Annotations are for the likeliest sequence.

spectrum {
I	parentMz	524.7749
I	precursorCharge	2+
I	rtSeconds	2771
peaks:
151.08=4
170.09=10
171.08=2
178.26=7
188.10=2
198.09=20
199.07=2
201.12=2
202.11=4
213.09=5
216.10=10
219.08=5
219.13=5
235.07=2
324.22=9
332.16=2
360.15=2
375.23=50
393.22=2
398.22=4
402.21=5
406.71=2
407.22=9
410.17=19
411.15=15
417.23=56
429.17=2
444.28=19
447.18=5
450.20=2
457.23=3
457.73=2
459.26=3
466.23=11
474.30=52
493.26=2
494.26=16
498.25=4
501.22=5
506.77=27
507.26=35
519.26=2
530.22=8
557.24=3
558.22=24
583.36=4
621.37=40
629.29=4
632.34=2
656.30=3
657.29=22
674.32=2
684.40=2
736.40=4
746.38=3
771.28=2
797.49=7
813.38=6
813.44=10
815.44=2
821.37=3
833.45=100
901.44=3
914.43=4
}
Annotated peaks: 219.13 -> y2 +TV, 375.23 -> y3 +R, 474.30 -> y4 +V, 621.37 -> y5 +F, 736.40 -> y6 +D, 833.45 -> y7 +P, 417.23 -> y7^2, 216.10 -> b2 +QS, 674.32 -> b6, 466.23 -> b8^2 +RT, 201.12 -> y2-18, 815.44 -> y7-18, 198.09 -> b2-18, 199.07 -> b2-17, 410.17 -> b4-18, 411.15 -> b4-17, 557.24 -> b5-18, 558.22 -> b5-17, 656.30 -> b6-18, 657.29 -> b6-17, 813.38 -> b7-17, 406.71 -> b7-18^2, 914.43 -> b8-17, 457.23 -> b8-18^2, 188.10 -> a2, 213.09 -> internal PD, 360.15 -> internal PDF
Leading candidate: QSPDFVRTV
Confidence: confident
Could also be: none
Modified residues: none
Molecular formula: C46H73N13O15
Share of listed intensity explained: 66%
Protein: F-box only protein 38 (FBXO38, Q6PIJ6)
Species: Homo sapiens

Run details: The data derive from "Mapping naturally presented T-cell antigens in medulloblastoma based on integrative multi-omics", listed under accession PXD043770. Sampled organism(s): Homo sapiens. Sample details: material: brain tumor tissue; clinical group: medulloblastoma; extract: HLA class I immunoprecipitation (W6/32). The workflow contained no protease digestion step. Fragmentation was carried out by CID, with Orbitrap Fusion Lumos as the instrument.